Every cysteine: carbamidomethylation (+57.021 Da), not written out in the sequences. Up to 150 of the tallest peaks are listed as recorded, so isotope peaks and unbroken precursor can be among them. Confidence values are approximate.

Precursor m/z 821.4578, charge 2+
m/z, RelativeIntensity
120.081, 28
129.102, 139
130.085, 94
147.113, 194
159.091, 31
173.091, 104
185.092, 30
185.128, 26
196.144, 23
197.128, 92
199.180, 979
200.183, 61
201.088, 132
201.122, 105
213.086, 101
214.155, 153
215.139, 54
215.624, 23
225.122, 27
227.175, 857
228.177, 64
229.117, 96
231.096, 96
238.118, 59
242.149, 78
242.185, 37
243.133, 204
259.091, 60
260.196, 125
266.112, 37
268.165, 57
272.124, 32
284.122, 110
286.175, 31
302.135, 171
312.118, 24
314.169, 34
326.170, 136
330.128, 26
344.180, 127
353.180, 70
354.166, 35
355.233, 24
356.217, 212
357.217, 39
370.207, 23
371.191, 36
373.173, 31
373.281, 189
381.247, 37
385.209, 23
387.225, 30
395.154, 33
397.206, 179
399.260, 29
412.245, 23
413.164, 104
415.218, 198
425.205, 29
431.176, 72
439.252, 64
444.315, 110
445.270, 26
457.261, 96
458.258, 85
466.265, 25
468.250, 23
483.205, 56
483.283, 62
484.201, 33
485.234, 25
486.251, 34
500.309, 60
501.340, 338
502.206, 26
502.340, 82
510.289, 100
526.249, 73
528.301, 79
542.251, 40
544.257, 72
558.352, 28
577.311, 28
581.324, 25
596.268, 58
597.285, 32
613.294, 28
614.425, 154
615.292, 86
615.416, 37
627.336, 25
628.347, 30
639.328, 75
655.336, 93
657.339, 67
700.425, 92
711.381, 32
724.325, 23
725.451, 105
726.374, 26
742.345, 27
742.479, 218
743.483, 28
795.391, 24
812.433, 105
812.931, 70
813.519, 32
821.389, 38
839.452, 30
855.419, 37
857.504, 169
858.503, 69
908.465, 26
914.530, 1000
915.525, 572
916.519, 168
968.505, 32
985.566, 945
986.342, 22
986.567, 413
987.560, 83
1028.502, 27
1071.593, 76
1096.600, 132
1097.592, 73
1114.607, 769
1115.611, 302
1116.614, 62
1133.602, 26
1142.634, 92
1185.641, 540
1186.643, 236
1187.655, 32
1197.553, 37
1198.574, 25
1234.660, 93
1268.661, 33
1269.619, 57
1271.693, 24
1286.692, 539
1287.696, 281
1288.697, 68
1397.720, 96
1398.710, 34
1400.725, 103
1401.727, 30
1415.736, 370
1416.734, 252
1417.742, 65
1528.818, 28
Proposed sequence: ILETAEAGDQLGALIK, 99%
Intensity explained: 77% | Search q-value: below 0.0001 | Species: Nasonia vitripennis | Neutral mass: 1640.901 Da
Peak assignments:
- y1-H2O, 129.102
- y1-NH3, 130.085
- y1, 147.113
- int. TA, 173.091
- int. AL, 185.128
- a2, 199.180
- a2 13C, 200.183
- int. AE, 201.088
- int. ET-H2O, 213.086
- int. QL-CO, 214.155
- int. LE-CO, 215.139
- int. LE-H2O, 225.122
- b2, 227.175
- b2 13C, 228.177
- int. ET, 231.096
- int. QL, 242.149
- y2-H2O, 242.185
- int. LE, 243.133
- y2, 260.196
- int. AEA, 272.124
- int. ETA-H2O, 284.122
- int. ETA, 302.135
- int. LET-H2O, 326.170
- int. LET, 344.180
- int. LGAL, 355.233
- b3, 356.217
- b3 13C, 357.217
- int. QLGA, 370.207
- int. TAEA, 373.173
- y3, 373.281
- int. LETA, 415.218
- int. ETAE, 431.176
- b4-H2O, 439.252
- y4, 444.315
- b4, 457.261
- a5, 500.309
- y5, 501.340
- y5 13C, 502.340
- b5-H2O, 510.289
- b5, 528.301
- y6, 614.425
- b6-H2O, 639.328
- b6, 657.339
- y7-NH3, 725.451
- y7, 742.479
- y7 13C, 743.483
- y8, 857.504
- y8 13C, 858.503
- y9, 914.530
- y9 13C, 915.525
- y10, 985.566
- y10 13C, 986.567
- y11-H2O, 1096.600
- y11, 1114.607
- y11 13C, 1115.611
- y11 13C2, 1116.614
- y12, 1185.641
- y12 13C, 1186.643
- y12 13C2, 1187.655
- b13, 1269.619
- y13, 1286.692
- y13 13C, 1287.696
- y13 13C2, 1288.697
- y14-H2O, 1397.720
- y14, 1415.736
- y14 13C, 1416.734
- y14 13C2, 1417.742
- y15, 1528.818

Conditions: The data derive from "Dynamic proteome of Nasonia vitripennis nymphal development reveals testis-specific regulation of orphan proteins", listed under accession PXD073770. The sample was obtained from Nasonia vitripennis. Proteins were subjected to digestion with trypsin. Which instrument? Q Exactive HF.